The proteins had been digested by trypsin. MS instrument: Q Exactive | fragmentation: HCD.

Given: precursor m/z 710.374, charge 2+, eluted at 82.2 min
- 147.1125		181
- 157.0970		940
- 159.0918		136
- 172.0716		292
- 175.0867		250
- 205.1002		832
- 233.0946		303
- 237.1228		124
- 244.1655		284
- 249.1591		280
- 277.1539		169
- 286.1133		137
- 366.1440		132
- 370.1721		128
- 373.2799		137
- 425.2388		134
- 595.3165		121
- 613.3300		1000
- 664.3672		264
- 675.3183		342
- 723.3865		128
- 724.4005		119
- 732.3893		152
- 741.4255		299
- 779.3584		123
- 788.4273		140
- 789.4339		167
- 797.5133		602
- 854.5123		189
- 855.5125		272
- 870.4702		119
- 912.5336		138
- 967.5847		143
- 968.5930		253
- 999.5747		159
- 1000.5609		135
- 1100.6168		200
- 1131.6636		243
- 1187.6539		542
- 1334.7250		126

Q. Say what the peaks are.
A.
- 147.1125: y1
- 373.2799: y3
- 797.5133: y7
- 912.5336: y8
- 999.5747: y9
- 1100.6168: y10
- 1187.6539: y11
- 233.0946: b2
- 205.1002: a2
- 425.2388: int PVEV

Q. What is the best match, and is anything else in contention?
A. TMSTSDPVEVLIK [99%]

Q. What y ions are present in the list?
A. y1, y3, y7, y8, y9, y10 and y11.

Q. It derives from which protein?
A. Protein LYRIC (Mtdh, Q9Z1W6), residues 491 to 503.